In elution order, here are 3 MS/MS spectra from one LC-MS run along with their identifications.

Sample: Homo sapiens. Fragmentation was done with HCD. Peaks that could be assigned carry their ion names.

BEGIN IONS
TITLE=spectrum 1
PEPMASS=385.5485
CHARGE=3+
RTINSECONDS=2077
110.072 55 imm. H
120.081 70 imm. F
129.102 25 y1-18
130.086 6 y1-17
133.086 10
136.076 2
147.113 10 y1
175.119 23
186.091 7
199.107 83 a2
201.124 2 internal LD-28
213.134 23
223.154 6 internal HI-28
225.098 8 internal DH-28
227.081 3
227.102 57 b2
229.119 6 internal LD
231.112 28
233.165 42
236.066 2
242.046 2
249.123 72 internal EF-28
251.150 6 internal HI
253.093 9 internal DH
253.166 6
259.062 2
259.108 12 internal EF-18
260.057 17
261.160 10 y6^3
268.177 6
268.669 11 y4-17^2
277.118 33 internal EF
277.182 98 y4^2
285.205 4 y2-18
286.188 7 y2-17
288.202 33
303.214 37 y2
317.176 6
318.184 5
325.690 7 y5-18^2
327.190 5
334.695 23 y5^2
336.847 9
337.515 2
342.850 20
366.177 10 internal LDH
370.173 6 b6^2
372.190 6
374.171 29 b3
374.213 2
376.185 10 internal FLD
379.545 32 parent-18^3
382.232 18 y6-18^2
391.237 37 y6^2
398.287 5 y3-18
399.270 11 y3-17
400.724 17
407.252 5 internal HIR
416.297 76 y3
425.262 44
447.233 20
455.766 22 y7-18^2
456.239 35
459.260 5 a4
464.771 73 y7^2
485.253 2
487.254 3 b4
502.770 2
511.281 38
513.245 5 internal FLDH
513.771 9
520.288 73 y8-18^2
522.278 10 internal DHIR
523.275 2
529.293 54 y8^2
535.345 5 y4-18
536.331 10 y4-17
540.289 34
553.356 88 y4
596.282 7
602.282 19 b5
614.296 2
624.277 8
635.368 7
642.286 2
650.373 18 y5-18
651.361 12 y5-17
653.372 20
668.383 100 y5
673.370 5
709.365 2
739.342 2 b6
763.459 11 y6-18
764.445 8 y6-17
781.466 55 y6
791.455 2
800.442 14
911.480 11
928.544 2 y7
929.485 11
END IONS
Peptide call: PEFLDHIRK
Certainty: 0.99
Close rivals: none
Precursor mass error: -0.6 ppm | Explained intensity: 72% | Bonds covered: 8 of 8

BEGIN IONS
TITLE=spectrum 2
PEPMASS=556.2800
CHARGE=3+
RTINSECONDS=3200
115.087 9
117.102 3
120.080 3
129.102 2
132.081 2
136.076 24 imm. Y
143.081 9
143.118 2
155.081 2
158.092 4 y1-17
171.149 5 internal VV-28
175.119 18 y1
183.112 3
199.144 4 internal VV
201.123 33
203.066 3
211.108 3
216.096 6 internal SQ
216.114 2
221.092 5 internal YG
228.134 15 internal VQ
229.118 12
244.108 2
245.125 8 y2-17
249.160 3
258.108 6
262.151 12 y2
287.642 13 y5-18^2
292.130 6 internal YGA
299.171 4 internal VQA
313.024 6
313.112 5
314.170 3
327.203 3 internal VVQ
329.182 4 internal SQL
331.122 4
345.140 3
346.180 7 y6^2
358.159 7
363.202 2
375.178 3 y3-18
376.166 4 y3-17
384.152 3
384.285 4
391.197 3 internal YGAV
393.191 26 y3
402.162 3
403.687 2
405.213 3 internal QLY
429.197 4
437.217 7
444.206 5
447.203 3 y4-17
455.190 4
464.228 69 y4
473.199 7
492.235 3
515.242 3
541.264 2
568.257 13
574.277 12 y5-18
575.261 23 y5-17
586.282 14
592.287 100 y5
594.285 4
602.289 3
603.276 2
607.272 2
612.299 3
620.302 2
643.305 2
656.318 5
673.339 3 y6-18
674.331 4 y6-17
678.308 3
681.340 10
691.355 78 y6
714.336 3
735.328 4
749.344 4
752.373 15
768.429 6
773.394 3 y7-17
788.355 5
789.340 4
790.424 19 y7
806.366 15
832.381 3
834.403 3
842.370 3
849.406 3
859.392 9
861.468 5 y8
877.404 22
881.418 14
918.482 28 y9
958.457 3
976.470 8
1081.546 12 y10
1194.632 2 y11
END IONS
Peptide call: AWSQLYGAVVQAMSR
Certainty: 0.90
Close rivals: none
Precursor mass error: -6.9 ppm | Explained intensity: 60% | Bonds covered: 11 of 14

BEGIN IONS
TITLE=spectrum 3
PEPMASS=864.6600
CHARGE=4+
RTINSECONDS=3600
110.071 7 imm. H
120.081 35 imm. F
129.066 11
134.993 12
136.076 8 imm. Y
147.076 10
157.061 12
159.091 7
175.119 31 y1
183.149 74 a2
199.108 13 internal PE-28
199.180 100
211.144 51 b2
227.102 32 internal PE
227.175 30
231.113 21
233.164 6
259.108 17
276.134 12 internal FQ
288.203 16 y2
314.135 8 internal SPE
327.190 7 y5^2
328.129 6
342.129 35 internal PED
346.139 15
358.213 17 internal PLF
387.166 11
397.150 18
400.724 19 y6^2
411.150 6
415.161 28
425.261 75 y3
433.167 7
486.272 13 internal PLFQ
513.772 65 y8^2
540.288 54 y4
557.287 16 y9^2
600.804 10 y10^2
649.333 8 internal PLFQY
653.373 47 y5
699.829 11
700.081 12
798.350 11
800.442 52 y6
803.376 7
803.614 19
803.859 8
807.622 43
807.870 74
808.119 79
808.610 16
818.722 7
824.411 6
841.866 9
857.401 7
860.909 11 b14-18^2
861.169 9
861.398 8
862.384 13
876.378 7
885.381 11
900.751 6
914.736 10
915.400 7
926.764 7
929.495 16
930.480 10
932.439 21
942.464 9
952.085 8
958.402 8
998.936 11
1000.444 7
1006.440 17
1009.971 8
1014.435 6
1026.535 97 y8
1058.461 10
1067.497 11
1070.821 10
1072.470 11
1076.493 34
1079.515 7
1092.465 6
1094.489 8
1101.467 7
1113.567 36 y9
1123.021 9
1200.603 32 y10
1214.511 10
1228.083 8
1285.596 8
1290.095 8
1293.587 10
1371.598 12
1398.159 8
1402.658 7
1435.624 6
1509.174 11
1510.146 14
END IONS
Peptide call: LPLFQYNC(cam)RQFSSPEDC(cam)LSSPEFLDHIR
Certainty: 0.90
Close rivals: none
Precursor mass error: +1.0 ppm | Explained intensity: 46% | Bonds covered: 10 of 27